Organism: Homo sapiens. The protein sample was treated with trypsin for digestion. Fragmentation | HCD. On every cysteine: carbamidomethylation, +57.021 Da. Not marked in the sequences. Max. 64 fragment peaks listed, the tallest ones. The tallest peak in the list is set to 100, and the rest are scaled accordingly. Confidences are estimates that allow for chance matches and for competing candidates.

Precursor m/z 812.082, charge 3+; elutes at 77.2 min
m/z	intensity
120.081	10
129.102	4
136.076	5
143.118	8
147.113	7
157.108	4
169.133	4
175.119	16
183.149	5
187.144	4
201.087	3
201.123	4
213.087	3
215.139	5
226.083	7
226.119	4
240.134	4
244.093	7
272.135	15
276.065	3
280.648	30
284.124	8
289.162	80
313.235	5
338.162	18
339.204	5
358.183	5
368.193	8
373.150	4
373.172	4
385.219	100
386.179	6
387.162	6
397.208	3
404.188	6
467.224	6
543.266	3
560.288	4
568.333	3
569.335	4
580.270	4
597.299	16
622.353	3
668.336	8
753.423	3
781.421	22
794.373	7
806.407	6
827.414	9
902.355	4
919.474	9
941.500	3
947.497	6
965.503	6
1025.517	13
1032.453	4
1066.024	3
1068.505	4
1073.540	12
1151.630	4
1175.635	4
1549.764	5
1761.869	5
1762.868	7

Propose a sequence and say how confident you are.
RLDPDAIPSPIQVIEDDRN[Deamidated]NR
P(correct): 0.99

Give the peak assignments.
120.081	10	n/a
129.102	4	n/a
136.076	5	n/a
143.118	8	n/a
147.113	7	n/a
157.108	4	y(1)-H2O
169.133	4	n/a
175.119	16	y(1)
183.149	5	n/a
187.144	4	n/a
201.087	3	n/a
201.123	4	n/a
213.087	3	int(DP)
215.139	5	n/a
226.083	7	n/a
226.119	4	n/a
240.134	4	n/a
244.093	7	n/a
272.135	15	y(2)-NH3
276.065	3	n/a
280.648	30	y(4)++
284.124	8	int(PDA)
289.162	80	y(2)
313.235	5	n/a
338.162	18	y(5)++
339.204	5	int(PIQ)
358.183	5	n/a
368.193	8	b(3)-NH3
373.150	4	n/a
373.172	4	n/a
385.219	100	b(3)
386.179	6	y(3)-H2O
387.162	6	y(3)-NH3
397.208	3	int(PDAI)
404.188	6	y(3)
467.224	6	n/a
543.266	3	y(4)-NH3
560.288	4	y(4)
568.333	3	n/a
569.335	4	n/a
580.270	4	b(5)-NH3
597.299	16	b(5)
622.353	3	int(PSPIQV)
668.336	8	b(6)
753.423	3	a(7)
781.421	22	b(7)
794.373	7	n/a
806.407	6	precursor-NH3+++
827.414	9	y(14)++
902.355	4	y(7)-NH3
919.474	9	y(16)++
941.500	3	n/a
947.497	6	b(9)-H2O
965.503	6	b(9)
1025.517	13	y(18)++
1032.453	4	n/a
1066.024	3	n/a
1068.505	4	n/a
1073.540	12	b(19)++
1151.630	4	n/a
1175.635	4	b(11)
1549.764	5	n/a
1761.869	5	n/a
1762.868	7	n/a